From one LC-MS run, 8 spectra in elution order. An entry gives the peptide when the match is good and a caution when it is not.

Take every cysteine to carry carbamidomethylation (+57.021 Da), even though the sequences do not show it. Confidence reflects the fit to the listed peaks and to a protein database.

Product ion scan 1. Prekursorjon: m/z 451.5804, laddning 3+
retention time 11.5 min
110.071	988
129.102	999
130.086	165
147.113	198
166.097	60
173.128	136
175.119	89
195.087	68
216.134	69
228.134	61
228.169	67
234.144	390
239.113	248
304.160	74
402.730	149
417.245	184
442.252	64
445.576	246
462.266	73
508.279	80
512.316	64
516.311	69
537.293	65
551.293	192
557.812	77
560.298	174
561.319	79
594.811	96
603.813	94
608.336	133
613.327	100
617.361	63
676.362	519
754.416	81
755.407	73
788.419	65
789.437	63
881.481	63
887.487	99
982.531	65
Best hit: HTVQVARPTESK
How sure: confident, 99%
Could also be: nothing close
Theoretical neutral mass: 1351.7208 Da; Species: Nasonia vitripennis; Order not shown by the fragments: A6-E10
Peak labels:
110.071	988 "Imm-H"
129.102	999 "y1-H2O"
130.086	165 "y1-NH3"
147.113	198 "y1"
166.097	60 "?"
173.128	136 "?"
175.119	89 "?"
195.087	68 "?"
216.134	69 "y2-H2O"
228.134	61 "internal-VQ"
228.169	67 "?"
234.144	390 "y2"
239.113	248 "b2"
304.160	74 "?"
402.730	149 "?"
417.245	184 "?"
442.252	64 "?"
445.576	246 "parent-H2O+++"
462.266	73 "?"
508.279	80 "y9++"
512.316	64 "?"
516.311	69 "?"
537.293	65 "?"
551.293	192 "b10-H2O++"
557.812	77 "y10++"
560.298	174 "b10++"
561.319	79 "?"
594.811	96 "b11-H2O++"
603.813	94 "b11++"
608.336	133 "y11++"
613.327	100 "?"
617.361	63 "?"
676.362	519 "?"
754.416	81 "?"
755.407	73 "?"
788.419	65 "y7"
789.437	63 "?"
881.481	63 "?"
887.487	99 "y8"
982.531	65 "?"

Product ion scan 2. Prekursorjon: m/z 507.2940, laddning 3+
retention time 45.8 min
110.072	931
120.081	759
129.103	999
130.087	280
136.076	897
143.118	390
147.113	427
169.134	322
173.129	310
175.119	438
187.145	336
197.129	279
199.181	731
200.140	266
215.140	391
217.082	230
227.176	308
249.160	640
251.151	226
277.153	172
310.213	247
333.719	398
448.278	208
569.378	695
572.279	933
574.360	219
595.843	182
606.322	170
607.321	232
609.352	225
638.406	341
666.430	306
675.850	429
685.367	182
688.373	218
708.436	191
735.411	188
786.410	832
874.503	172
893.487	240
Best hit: DEKDRPLPPLLAR
How sure: fairly confident, 90%
Could also be: nothing close
Theoretical neutral mass: 1518.8518 Da; Order not shown by the fragments: D1-E2, D4-L7, P9-A12
Peak labels:
110.072	931 "?"
120.081	759 "?"
129.103	999 "?"
130.087	280 "?"
136.076	897 "?"
143.118	390 "?"
147.113	427 "?"
169.134	322 "?"
173.129	310 "?"
175.119	438 "y1"
187.145	336 "?"
197.129	279 "?"
199.181	731 "?"
200.140	266 "?"
215.140	391 "?"
217.082	230 "a2"
227.176	308 "?"
249.160	640 "?"
251.151	226 "?"
277.153	172 "?"
310.213	247 "?"
333.719	398 "y6++"
448.278	208 "?"
569.378	695 "y5"
572.279	933 "?"
574.360	219 "y10++"
595.843	182 "?"
606.322	170 "?"
607.321	232 "?"
609.352	225 "?"
638.406	341 "y11++"
666.430	306 "y6"
675.850	429 "?"
685.367	182 "?"
688.373	218 "?"
708.436	191 "?"
735.411	188 "?"
786.410	832 "?"
874.503	172 "?"
893.487	240 "?"

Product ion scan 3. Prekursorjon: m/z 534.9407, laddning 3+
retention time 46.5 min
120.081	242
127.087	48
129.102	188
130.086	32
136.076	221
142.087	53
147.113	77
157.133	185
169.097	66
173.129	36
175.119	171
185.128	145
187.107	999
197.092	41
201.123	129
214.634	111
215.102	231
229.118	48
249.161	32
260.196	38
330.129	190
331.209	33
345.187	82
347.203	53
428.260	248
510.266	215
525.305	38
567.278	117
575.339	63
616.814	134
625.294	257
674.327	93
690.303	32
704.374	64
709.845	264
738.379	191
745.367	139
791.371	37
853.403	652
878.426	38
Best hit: LAADVSLEDVGRSDR
How sure: confident, 99%
Could also be: nothing close
Theoretical neutral mass: 1601.8009 Da; Order not shown by the fragments: S6-D9, V10-D14
Peak labels:
120.081	242 "?"
127.087	48 "?"
129.102	188 "?"
130.086	32 "?"
136.076	221 "?"
142.087	53 "?"
147.113	77 "?"
157.133	185 "a2"
169.097	66 "?"
173.129	36 "?"
175.119	171 "y1"
185.128	145 "b2"
187.107	999 "?"
197.092	41 "?"
201.123	129 "?"
214.634	111 "?"
215.102	231 "?"
229.118	48 "?"
249.161	32 "?"
260.196	38 "?"
330.129	190 "?"
331.209	33 "?"
345.187	82 "y6++"
347.203	53 "?"
428.260	248 "?"
510.266	215 "?"
525.305	38 "?"
567.278	117 "y10++"
575.339	63 "?"
616.814	134 "y11++"
625.294	257 "?"
674.327	93 "y12++"
690.303	32 "?"
704.374	64 "?"
709.845	264 "y13++"
738.379	191 "?"
745.367	139 "y14++"
791.371	37 "?"
853.403	652 "?"
878.426	38 "?"

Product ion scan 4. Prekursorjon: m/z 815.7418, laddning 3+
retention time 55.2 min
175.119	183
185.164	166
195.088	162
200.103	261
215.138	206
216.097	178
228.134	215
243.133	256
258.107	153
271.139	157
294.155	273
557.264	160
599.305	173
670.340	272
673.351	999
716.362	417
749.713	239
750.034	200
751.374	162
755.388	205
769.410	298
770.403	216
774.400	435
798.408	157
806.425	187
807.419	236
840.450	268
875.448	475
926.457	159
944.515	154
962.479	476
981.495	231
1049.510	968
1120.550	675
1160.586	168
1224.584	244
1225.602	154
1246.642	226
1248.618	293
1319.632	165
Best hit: ELVQEAVAASQAQASSTTPSTSGPK
How sure: confident, 98%
Could also be: nothing close
Theoretical neutral mass: 2444.2031 Da; Order not shown by the fragments: E1-L2, V3-E5, A9-A12, P19-K25
Peak labels:
175.119	183 "?"
185.164	166 "?"
195.088	162 "?"
200.103	261 "internal-QA"
215.138	206 "a2"
216.097	178 "internal-SQ"
228.134	215 "internal-VQ"
243.133	256 "b2"
258.107	153 "internal-QE"
271.139	157 "internal-AQA"
294.155	273 "?"
557.264	160 "?"
599.305	173 "b5"
670.340	272 "b6"
673.351	999 "y7"
716.362	417 "?"
749.713	239 "?"
750.034	200 "?"
751.374	162 "?"
755.388	205 "?"
769.410	298 "b7"
770.403	216 "?"
774.400	435 "y8"
798.408	157 "?"
806.425	187 "?"
807.419	236 "?"
840.450	268 "b8"
875.448	475 "y9"
926.457	159 "?"
944.515	154 "?"
962.479	476 "y10"
981.495	231 "b10-NH3"
1049.510	968 "y11"
1120.550	675 "y12"
1160.586	168 "?"
1224.584	244 "?"
1225.602	154 "?"
1246.642	226 "?"
1248.618	293 "y13"
1319.632	165 "?"

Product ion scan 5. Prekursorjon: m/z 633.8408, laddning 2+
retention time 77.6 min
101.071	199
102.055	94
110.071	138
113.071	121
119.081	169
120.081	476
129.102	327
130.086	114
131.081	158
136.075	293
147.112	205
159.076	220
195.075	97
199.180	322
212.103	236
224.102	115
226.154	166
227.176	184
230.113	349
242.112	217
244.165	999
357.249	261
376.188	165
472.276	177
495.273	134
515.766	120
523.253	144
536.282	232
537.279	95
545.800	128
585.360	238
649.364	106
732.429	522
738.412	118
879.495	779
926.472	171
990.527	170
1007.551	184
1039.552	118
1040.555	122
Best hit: ASTQFFLDLPK
How sure: confident, 99%
Could also be: nothing close
Theoretical neutral mass: 1265.6656 Da; Species: Nasonia vitripennis; Order not shown by the fragments: A1-S2
Peak labels:
101.071	199 "Imm-Q"
102.055	94 "?"
110.071	138 "?"
113.071	121 "?"
119.081	169 "?"
120.081	476 "Imm-F"
129.102	327 "y1-H2O"
130.086	114 "y1-NH3"
131.081	158 "a2"
136.075	293 "?"
147.112	205 "y1"
159.076	220 "b2"
195.075	97 "?"
199.180	322 "?"
212.103	236 "internal-TQ-H2O"
224.102	115 "?"
226.154	166 "y2-H2O"
227.176	184 "?"
230.113	349 "internal-TQ"
242.112	217 "b3-H2O"
244.165	999 "y2"
357.249	261 "y3"
376.188	165 "internal-FLD"
472.276	177 "y4"
495.273	134 "y8-H2O++"
515.766	120 "?"
523.253	144 "internal-FFLD"
536.282	232 "internal-QFFL"
537.279	95 "?"
545.800	128 "y9-H2O++"
585.360	238 "y5"
649.364	106 "?"
732.429	522 "y6"
738.412	118 "?"
879.495	779 "y7"
926.472	171 "?"
990.527	170 "y8-NH3"
1007.551	184 "y8"
1039.552	118 "?"
1040.555	122 "?"

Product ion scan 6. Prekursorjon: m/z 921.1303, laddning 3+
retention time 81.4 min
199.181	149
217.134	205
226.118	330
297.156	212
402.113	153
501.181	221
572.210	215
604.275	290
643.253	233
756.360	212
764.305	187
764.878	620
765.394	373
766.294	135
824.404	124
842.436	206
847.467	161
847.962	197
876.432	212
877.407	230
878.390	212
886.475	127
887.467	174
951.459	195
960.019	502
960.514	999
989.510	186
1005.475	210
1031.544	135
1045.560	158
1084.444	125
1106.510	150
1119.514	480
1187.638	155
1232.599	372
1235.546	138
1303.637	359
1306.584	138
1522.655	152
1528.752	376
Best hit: GQLQTSQVFPFPQALNEEQEETLK
How sure: fairly confident, 90%
Could also be: nothing close
Theoretical neutral mass: 2760.3606 Da; Species: Nasonia vitripennis; Order not shown by the fragments: G1-V8, P10-F11, P12-Q13, E18-K24
Peak labels:
199.181	149 "?"
217.134	205 "?"
226.118	330 "?"
297.156	212 "internal-PQA"
402.113	153 "?"
501.181	221 "?"
572.210	215 "?"
604.275	290 "?"
643.253	233 "?"
756.360	212 "y13-NH3++"
764.305	187 "?"
764.878	620 "y13++"
765.394	373 "?"
766.294	135 "?"
824.404	124 "?"
842.436	206 "b8"
847.467	161 "?"
847.962	197 "?"
876.432	212 "y7"
877.407	230 "?"
878.390	212 "?"
886.475	127 "?"
887.467	174 "?"
951.459	195 "?"
960.019	502 "?"
960.514	999 "?"
989.510	186 "b9"
1005.475	210 "y8"
1031.544	135 "?"
1045.560	158 "?"
1084.444	125 "?"
1106.510	150 "?"
1119.514	480 "y9"
1187.638	155 "?"
1232.599	372 "y10"
1235.546	138 "?"
1303.637	359 "y11"
1306.584	138 "?"
1522.655	152 "?"
1528.752	376 "y13"

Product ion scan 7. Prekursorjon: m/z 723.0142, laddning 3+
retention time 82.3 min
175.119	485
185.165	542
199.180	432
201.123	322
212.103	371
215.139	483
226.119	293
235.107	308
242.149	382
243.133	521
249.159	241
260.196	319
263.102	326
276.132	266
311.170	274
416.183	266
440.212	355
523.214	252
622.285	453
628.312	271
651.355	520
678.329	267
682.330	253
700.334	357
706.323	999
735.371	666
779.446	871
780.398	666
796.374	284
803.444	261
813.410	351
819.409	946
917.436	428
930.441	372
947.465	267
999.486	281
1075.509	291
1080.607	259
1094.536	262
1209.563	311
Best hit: ELFPNVEVNTDEEPM[Oxidation]LFK
How sure: tentative, 60%
Could also be: other (tentative, 40%)
Peak labels:
175.119	485 "?"
185.165	542 "?"
199.180	432 "?"
201.123	322 "?"
212.103	371 "?"
215.139	483 "a2"
226.119	293 "?"
235.107	308 "?"
242.149	382 "?"
243.133	521 "b2"
249.159	241 "?"
260.196	319 "?"
263.102	326 "?"
276.132	266 "?"
311.170	274 "?"
416.183	266 "?"
440.212	355 "?"
523.214	252 "?"
622.285	453 "?"
628.312	271 "?"
651.355	520 "y5"
678.329	267 "?"
682.330	253 "?"
700.334	357 "?"
706.323	999 "?"
735.371	666 "?"
779.446	871 "?"
780.398	666 "y6"
796.374	284 "?"
803.444	261 "?"
813.410	351 "?"
819.409	946 "?"
917.436	428 "?"
930.441	372 "?"
947.465	267 "?"
999.486	281 "?"
1075.509	291 "?"
1080.607	259 "?"
1094.536	262 "?"
1209.563	311 "?"

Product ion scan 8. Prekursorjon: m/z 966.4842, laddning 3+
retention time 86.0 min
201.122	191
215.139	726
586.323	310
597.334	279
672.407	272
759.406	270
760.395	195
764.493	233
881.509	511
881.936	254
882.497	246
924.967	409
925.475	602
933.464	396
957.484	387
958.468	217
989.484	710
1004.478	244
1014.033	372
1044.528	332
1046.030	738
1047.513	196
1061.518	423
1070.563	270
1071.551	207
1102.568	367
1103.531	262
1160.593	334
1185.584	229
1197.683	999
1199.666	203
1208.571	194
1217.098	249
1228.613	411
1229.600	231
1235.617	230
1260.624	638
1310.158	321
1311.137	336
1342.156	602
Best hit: TLYSNDLLESFM[Oxidation]SAIRDQSLPPLDR
How sure: fairly confident, 90%
Could also be: nothing close
Theoretical neutral mass: 2896.4277 Da; Order not shown by the fragments: T1-L2, N5-D6, S10-L20, P21-R25
Peak labels:
201.122	191 "?"
215.139	726 "b2"
586.323	310 "?"
597.334	279 "y5"
672.407	272 "?"
759.406	270 "?"
760.395	195 "?"
764.493	233 "?"
881.509	511 "?"
881.936	254 "?"
882.497	246 "?"
924.967	409 "y16++"
925.475	602 "y16++ isotope"
933.464	396 "?"
957.484	387 "y17-CH4SO++"
958.468	217 "?"
989.484	710 "y17++"
1004.478	244 "?"
1014.033	372 "y18-CH4SO++"
1044.528	332 "?"
1046.030	738 "y18++"
1047.513	196 "?"
1061.518	423 "?"
1070.563	270 "?"
1071.551	207 "?"
1102.568	367 "y19++"
1103.531	262 "?"
1160.593	334 "?"
1185.584	229 "?"
1197.683	999 "?"
1199.666	203 "?"
1208.571	194 "?"
1217.098	249 "y21++"
1228.613	411 "?"
1229.600	231 "?"
1235.617	230 "?"
1260.624	638 "y22++"
1310.158	321 "y23-CH4SO++"
1311.137	336 "?"
1342.156	602 "y23++"

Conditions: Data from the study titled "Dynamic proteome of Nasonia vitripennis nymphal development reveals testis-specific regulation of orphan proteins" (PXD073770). Sample from Nasonia vitripennis. enzyme=trypsin. The spectra were recorded on Q Exactive HF.